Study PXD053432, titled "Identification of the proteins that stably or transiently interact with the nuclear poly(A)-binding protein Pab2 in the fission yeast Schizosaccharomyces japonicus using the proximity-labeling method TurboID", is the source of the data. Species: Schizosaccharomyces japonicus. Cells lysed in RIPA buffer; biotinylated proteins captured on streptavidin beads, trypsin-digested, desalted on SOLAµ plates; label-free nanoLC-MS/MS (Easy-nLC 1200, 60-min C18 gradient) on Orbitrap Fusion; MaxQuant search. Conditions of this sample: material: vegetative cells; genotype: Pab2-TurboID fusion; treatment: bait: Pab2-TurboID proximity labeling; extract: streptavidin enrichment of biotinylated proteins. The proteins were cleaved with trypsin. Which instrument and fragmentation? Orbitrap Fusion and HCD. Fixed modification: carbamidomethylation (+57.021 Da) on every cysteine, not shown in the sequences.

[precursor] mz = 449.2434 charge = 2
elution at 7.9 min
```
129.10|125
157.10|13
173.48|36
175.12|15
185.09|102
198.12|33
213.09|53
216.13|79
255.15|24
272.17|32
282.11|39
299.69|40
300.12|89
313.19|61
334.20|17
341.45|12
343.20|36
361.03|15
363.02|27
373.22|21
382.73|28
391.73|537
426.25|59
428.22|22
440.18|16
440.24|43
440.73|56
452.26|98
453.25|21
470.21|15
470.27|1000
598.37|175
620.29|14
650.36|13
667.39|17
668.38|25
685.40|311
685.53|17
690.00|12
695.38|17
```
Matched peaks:
175.12 → y1 +R
272.17 → y2 +P
373.22 → y3 +T
470.27 → y4 +P
598.37 → y5 +K
299.69 → y5++
685.40 → y6 +S
343.20 → y6++
391.73 → y7++ +P
213.09 → b2 +DP
300.12 → b3 +S
428.22 → b4 +K
255.15 → y2-NH3
452.26 → y4-H2O
453.25 → y4-NH3
667.39 → y6-H2O
334.20 → y6-H2O++
382.73 → y7-H2O++
282.11 → b3-H2O
185.09 → a2
440.24 → precursor-H2O++
440.73 → precursor-NH3++
198.12 → internal SK-H2O
216.13 → internal SK
313.19 → internal PSK
Leading candidate: DPSKPTPR 99%
Formula: C38H64N12O13; Calculated mass: 896.4716 Da; Error: +0.7 ppm; Intensity explained: 88%; Protein match: Serpine1 like protein (oga1, B6K6P6); Protein positions: 45-52; Organism: Schizosaccharomyces japonicus; Neutral mass: 896.472 Da; Residues whose order the peaks leave open: none